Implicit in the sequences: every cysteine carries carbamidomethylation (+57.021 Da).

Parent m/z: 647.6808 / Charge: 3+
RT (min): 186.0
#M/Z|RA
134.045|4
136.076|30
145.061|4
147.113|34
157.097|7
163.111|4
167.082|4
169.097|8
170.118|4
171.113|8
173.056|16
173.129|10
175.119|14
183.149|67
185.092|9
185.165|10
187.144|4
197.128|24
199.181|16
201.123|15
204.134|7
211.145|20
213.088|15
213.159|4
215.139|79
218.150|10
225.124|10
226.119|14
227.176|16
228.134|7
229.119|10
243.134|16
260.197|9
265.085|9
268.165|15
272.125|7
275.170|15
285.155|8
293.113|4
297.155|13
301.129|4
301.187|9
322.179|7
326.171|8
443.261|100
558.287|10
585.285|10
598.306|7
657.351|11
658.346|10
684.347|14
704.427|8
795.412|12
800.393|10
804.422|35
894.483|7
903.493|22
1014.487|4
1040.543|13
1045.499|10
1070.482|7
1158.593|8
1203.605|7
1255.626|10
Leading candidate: ELPLGVQYHVFVDPAGAK isolated at M+1
Assignment confidence: 0.90
Alternatives: n/a
Modified residues: none
Elemental formula: C91H138N22O25
Theoretical neutral mass: 1939.0203 Da
Bond coverage: 11 of 17
Species: Homo sapiens
Stretches of unproven order: E1-L2, P3-Q7, P14-A15
Labelled peaks: 443.261 [y5], 215.139 [a2], 183.149 [internal-LP-CO], 804.422 [y8], 147.113 [y1], 136.076 [Imm-Y], 903.493 [y9], 211.145 [internal-LP], 243.134 [b2], 268.165 [internal-PLG], 201.123 [y2-NH3], 213.088 [internal-DP], 275.170 [y3], 226.119 [internal-PAG], 297.155 [internal-PAGA], 1040.543 [y10], 657.351 [y7], 558.287 [y6], 225.124 [b2-H2O], 218.150 [y2], 185.092 [internal-DP-CO], 169.097 [internal-PA], 285.155 [internal-GVQ], 171.113 [internal-LG], 157.097 [internal-GV], 228.134 [internal-VQ], 1203.605 [y11], 322.179 [b3-H2O], 301.129 [internal-YH]

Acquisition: Organism: Homo sapiens. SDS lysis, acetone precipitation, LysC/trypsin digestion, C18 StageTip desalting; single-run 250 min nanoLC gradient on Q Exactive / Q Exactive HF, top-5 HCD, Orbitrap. Protein digestion was performed with trypsin. Acquired with HCD fragmentation.